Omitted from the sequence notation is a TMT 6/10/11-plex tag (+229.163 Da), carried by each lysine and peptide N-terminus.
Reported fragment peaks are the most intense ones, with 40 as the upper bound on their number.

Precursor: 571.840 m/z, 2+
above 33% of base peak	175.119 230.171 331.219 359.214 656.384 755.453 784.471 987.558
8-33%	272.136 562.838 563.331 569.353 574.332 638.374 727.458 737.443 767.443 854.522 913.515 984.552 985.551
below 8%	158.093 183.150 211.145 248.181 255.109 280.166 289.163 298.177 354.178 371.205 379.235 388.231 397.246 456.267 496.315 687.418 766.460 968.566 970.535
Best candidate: EPLSVVNR (0.99)
Monoisotopic mass: 1141.6658 Da
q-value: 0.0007
Species: Drosophila melanogaster
Precursor neutral mass: 1141.665 Da
Residues whose order the peaks leave open: none
Peak annotations: y1-NH3 at 158.093, y1 at 175.119, internal PL-CO at 183.150, internal PL at 211.145, intact tag at 230.171, y2-NH3 at 272.136, internal PLS-H2O at 280.166, y2 at 289.163, internal PLS at 298.177, a1 at 331.219, b1 at 359.214, y3-NH3 at 371.205, y3 at 388.231, internal PLSV at 397.246, b2 at 456.267, internal PLSVV at 496.315, precursor-H2O++ at 562.838, precursor-NH3++ at 563.331, b3 at 569.353, y5 at 574.332, b4-H2O at 638.374, b4 at 656.384, y6 at 687.418, a5 at 727.458, b5-H2O at 737.443, b5 at 755.453, y7-H2O at 766.460, y7-NH3 at 767.443, y7 at 784.471, b6 at 854.522, b7 at 968.566

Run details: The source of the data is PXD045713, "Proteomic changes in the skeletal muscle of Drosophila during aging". This sample is of Drosophila melanogaster origin. Conditions of this sample: run type: fraction series; strain: w1118; material: thorax (skeletal muscle), male; mixed conditions: age 1 week and 8 weeks; fraction: 15. Enzyme used for proteolysis: trypsin. Data were collected with HCD fragmentation on Orbitrap Fusion.